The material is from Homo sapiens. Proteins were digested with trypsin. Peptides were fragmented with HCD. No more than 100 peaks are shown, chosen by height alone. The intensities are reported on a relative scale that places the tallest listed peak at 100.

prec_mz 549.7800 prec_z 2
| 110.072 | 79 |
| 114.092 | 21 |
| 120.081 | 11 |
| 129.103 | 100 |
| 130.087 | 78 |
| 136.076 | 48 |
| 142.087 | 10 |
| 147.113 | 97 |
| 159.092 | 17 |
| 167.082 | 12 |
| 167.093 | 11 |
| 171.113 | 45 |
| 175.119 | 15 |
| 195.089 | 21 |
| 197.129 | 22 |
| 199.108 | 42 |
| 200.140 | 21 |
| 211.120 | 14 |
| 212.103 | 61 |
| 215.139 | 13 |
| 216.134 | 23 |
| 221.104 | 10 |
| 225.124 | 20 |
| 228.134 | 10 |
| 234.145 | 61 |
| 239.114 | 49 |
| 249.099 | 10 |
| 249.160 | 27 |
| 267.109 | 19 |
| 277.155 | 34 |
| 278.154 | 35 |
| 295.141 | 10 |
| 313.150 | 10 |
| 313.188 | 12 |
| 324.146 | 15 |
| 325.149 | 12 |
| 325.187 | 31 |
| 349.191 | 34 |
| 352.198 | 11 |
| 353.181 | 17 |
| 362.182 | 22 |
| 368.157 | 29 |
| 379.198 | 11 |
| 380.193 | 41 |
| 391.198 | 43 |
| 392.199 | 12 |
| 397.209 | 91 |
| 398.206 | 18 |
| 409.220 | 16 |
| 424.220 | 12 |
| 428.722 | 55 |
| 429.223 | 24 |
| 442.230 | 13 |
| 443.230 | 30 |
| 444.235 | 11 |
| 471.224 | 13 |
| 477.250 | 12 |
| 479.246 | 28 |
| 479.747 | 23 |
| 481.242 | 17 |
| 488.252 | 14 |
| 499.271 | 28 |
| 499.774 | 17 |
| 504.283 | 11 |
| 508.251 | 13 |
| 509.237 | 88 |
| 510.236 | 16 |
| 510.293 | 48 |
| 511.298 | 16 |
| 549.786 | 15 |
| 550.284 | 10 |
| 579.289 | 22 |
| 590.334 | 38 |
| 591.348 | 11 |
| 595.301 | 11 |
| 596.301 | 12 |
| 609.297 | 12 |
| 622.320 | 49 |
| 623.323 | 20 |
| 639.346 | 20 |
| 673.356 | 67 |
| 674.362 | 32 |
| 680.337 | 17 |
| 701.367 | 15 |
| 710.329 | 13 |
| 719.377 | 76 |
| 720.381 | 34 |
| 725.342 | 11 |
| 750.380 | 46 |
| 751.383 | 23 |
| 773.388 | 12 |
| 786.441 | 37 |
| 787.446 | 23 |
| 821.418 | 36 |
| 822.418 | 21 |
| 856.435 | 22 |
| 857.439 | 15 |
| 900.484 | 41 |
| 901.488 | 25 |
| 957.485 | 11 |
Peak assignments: 147.113 y1; 278.154 y2; 349.191 y3; 477.250 y4; 590.334 y5; 719.377 y6; 856.435 y7; 428.722 y7++; 957.485 y8; 479.246 y8++; 142.087 b1; 380.193 b3; 509.237 b4; 622.320 b5; 750.380 b6; 821.418 b7; 129.103 y1-H2O; 130.087 y1-NH3; 701.367 y6-H2O; 225.124 b2-H2O; 362.182 b3-H2O; 114.092 a1; 215.139 a2; 352.198 a3; 481.242 a4; 549.786 p++; 313.188 int(LQA); 368.157 int(THE); 442.230 int(ELQA); 508.251 int(HELQ); 110.072 immonium H; 429.223 y7++ 13C; 479.747 y8++ 13C; 510.236 b4 13C; 550.284 p++ 13C; 623.323 b5 13C; 720.381 y6 13C; 751.383 b6 13C; 822.418 b7 13C; 857.439 y7 13C
Best match: [Acetyl]-VTHELQAMK
Match confidence: very likely
Chemical formula: C47H79N13O15S; Calculated monoisotopic mass: 1097.5539 Da; Explained intensity: 48%; Bond coverage: 8 of 8; From protein: 26S proteasome regulatory subunit 6A (PSMC3, P17980); Position in protein: 62-70; Organism: Homo sapiens; Observed mass: 1097.545 Da